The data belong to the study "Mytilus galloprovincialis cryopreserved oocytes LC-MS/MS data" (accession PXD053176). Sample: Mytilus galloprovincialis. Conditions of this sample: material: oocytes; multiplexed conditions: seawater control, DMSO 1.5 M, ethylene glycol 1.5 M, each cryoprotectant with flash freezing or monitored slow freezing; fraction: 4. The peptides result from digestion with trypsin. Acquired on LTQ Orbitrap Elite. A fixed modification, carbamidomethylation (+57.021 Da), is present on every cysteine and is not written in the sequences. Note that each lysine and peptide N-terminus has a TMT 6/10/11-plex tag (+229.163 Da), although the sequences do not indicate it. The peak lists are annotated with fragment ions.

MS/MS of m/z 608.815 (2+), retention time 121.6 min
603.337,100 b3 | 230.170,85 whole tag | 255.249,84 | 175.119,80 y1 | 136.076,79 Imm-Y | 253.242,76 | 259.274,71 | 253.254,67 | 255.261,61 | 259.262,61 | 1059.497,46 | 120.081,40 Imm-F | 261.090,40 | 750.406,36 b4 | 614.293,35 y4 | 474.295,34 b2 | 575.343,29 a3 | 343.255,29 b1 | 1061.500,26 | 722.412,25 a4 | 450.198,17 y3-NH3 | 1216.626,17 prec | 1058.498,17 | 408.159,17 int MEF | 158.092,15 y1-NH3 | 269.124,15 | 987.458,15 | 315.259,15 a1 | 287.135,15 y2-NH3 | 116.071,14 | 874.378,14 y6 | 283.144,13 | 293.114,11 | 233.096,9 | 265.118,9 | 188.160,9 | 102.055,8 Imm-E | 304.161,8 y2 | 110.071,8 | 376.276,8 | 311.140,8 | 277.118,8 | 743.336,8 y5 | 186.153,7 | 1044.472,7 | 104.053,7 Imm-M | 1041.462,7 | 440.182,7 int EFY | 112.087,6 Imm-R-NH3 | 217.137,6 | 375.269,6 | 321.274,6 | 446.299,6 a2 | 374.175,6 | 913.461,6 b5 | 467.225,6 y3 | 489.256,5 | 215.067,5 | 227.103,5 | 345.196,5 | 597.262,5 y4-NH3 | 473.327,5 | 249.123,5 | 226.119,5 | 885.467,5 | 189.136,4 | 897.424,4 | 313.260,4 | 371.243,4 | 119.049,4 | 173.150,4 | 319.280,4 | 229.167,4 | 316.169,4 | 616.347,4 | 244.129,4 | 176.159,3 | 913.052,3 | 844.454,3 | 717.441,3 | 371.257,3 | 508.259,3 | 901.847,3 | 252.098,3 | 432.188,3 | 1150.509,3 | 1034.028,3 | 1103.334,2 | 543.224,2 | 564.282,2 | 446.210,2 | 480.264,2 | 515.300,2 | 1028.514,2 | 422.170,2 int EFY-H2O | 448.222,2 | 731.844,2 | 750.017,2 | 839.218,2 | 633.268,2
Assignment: LMEFYER, probability 0.99
Mods: only the fixed ones | Intensity explained: 46% | Cleavages seen: 6 of 6 | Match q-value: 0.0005 | From protein: Complex I-49kD (MGAL_10B067506, A0A8B6F6I0) | Organism: Mytilus galloprovincialis | Neutral mass: 1215.615 Da